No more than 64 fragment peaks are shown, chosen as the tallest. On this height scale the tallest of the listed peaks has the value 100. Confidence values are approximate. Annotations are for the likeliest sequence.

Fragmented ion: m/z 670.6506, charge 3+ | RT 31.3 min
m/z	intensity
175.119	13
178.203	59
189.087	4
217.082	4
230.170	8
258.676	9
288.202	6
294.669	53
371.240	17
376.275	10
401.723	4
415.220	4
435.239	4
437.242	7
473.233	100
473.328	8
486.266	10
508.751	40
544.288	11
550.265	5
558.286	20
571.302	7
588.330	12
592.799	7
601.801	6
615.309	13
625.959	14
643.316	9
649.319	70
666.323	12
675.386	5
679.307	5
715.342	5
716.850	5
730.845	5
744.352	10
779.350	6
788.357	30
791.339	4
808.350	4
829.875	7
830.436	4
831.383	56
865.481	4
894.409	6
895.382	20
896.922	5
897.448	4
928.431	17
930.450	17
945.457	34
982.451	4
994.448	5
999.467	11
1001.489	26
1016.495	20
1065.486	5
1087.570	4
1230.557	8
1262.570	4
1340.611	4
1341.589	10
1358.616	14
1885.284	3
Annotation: 175.119 [y1], 288.202 [y2], 435.239 [y3], 550.265 [y4], 679.307 [y5], 808.350 [y6], 895.382 [y7], 994.448 [y8], 1065.486 [y9], 588.330 [b3], 294.669 [b3 2+], 830.436 [b6], 945.457 [b7], 473.233 [b7 2+], 1016.495 [b8], 508.751 [b8 2+], 558.286 [b9 2+], 601.801 [b10 2+], 666.323 [b11 2+], 730.845 [b12 2+], 788.357 [b13 2+], 371.240 [y3-CH4SO], 486.266 [y4-CH4SO], 615.309 [y5-CH4SO], 744.352 [y6-CH4SO], 831.383 [y7-CH4SO], 930.450 [y8-CH4SO], 1001.489 [y9-CH4SO], 1230.557 [y12-CH4SO], 1358.616 [y13-CH4SO], 571.302 [b3-NH3], 928.431 [b7-NH3], 999.467 [b8-NH3], 592.799 [b10-H2O 2+], 779.350 [b13-H2O 2+], 649.319 [parent-CH4SO 3+], 189.087 [SE-CO internal], 217.082 [SE internal], 230.170 [intact tag]
Best match: (+229.16)-RSDQGGDAVSEEDM(+15.99)LR
Confidence: 0.99
Elemental formula: C76[13C]4H133N24[15N]O33S; Error: -1.2 ppm; Bond coverage: 11 of 15; Species: Mus musculus; Precursor neutral mass: 2008.930 Da; Order not fixed by the main ion series: R1-D3, Q4-G6

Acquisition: organism=Mus musculus. Conditions of this sample: run type: fraction series; material: liver; genotype: Hlcs floxed; time: 24 h fasted; tmt mix: eGFP-injected control and iCre-injected Hlcs liver knockout; fraction: 24. Digestion protease: trypsin. The spectra come from Orbitrap Fusion Lumos, and fragmentation was by HCD.